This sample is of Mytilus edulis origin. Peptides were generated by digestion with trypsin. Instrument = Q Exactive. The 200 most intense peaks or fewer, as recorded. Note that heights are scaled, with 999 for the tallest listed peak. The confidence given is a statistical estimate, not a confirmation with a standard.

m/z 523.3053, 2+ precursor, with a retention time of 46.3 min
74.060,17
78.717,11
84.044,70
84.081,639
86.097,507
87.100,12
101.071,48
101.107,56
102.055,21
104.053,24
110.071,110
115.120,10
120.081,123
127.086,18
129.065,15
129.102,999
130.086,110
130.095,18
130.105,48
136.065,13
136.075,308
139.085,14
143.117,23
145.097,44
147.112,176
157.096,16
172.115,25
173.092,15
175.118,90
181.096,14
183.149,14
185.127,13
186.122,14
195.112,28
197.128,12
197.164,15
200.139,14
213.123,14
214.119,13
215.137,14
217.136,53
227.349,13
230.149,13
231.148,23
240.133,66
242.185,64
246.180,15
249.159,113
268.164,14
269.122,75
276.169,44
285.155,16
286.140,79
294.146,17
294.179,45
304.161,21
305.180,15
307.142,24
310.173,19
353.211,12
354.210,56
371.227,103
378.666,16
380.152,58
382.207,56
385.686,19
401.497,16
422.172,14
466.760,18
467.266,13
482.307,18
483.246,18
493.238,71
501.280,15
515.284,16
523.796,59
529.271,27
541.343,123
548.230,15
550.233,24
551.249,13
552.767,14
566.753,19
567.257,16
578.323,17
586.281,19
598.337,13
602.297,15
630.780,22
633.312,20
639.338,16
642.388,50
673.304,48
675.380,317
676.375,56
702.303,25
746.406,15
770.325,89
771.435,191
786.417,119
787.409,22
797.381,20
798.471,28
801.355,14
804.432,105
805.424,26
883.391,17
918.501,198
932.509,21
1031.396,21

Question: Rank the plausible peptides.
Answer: IKEPGNIFK
Estimated probability: 99%

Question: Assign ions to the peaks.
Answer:
mz,ion
147.112,y1
294.179,y2
578.323,y5
675.380,y6
804.432,y7
932.509,y8
466.760,y8++
242.185,b2
371.227,b3
639.338,b6
129.102,y1-H2O
130.086,y1-NH3
276.169,y2-H2O
786.417,y7-H2O
787.409,y7-NH3
353.211,b3-H2O
269.122,internal PGN
285.155,internal GNI
382.207,internal PGNI
529.271,internal PGNIF
84.044,Imm-E-H2O
84.081,Imm-K-NH3
86.097,Imm-L/I
101.107,Imm-K
102.055,Imm-E
120.081,Imm-F
87.100,Imm-L/I 13C
130.105,y1-H2O 13C
467.266,y8++ 13C

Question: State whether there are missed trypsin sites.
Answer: Yes, 1; the enzyme did not cut after K2.

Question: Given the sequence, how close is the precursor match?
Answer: Calculated m/z: 523.3057; error: -0.7 ppm.

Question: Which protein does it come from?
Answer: Integrin alpha second immunoglobulin-like domain-containing protein (MEDL_62711, A0A8S3UYC4), residues 29 to 37.

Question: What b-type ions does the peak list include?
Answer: b2, b3 and b6.